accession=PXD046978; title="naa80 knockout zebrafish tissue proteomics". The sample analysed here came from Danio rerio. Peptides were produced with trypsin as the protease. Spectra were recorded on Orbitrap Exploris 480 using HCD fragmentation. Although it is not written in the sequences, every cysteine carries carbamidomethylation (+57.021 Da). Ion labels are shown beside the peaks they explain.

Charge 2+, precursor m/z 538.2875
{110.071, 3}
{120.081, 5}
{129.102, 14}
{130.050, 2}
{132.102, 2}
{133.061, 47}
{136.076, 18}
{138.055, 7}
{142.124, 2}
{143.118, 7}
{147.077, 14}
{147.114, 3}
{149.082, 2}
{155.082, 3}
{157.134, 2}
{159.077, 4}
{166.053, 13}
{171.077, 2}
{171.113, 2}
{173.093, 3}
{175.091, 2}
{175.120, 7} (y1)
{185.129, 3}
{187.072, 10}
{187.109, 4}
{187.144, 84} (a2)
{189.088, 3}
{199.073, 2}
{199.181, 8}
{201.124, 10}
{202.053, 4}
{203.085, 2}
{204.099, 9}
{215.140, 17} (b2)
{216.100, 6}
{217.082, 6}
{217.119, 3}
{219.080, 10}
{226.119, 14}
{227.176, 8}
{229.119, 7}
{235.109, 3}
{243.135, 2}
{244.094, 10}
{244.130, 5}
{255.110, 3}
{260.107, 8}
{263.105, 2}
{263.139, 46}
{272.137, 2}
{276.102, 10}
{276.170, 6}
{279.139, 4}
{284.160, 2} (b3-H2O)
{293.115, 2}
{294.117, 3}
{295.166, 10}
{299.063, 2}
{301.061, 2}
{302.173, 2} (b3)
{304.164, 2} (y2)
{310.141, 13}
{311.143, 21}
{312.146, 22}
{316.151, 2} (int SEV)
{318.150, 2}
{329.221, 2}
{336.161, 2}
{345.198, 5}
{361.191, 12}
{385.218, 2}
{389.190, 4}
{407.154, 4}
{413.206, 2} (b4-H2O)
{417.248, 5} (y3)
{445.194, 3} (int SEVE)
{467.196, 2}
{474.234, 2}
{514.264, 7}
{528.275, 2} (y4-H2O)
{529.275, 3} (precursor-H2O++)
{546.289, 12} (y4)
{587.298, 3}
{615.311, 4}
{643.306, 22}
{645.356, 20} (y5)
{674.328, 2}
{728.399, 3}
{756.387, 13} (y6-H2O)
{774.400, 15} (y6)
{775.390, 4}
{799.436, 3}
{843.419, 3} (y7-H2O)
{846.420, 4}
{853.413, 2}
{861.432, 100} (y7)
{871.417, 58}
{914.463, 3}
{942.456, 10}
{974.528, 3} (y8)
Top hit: TLSEVEIER - very strong
Modified residues: none | Molecular formula: C45H78N12O18 | Calculated mass: 1074.5557 Da | Share of listed intensity explained: 33% | Bonds covered: 8 of 8 | Taxon: Danio rerio | Precursor neutral mass: 1074.560 Da | Residues whose order the peaks leave open: none